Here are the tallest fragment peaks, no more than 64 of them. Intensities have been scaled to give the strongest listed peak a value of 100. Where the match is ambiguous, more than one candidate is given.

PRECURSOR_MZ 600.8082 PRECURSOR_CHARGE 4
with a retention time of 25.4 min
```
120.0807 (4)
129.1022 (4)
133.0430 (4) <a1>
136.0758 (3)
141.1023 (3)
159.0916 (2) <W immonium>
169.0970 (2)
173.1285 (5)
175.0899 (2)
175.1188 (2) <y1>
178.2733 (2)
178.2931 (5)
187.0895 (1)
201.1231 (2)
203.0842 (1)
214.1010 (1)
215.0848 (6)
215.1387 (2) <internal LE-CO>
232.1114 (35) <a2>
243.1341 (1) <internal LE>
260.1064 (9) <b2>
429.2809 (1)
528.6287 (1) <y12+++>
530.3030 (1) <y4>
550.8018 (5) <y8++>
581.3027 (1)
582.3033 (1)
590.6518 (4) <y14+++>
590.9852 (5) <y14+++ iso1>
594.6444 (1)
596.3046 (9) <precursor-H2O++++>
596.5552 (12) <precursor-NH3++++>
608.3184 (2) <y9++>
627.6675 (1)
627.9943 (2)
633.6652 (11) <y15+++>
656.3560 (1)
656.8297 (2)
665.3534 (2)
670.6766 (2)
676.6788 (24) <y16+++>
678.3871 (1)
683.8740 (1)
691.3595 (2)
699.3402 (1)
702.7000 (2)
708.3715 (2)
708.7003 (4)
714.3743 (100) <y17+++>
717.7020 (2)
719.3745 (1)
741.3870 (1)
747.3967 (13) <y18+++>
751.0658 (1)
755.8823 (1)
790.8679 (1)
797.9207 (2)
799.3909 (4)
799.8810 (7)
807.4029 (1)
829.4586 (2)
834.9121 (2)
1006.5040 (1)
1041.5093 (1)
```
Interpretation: C[Carbamidomethyl]VLEEGERVLDRDWLLQNR - very strong, 99%
PTMs: carbamidomethylation on C1
Protein match: Beta/gamma crystallin domain-containing protein 3 (Crybg3, Q80W49)
Residues: 382-400
Order taken from the database: G6-E7, R8-L10, R12-L15, L16-N18

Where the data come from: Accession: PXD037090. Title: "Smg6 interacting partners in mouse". Taxonomy: Mus musculus. Proteolysis: trypsin. The instrument in this experiment was LTQ Orbitrap Elite; ions were fragmented by HCD.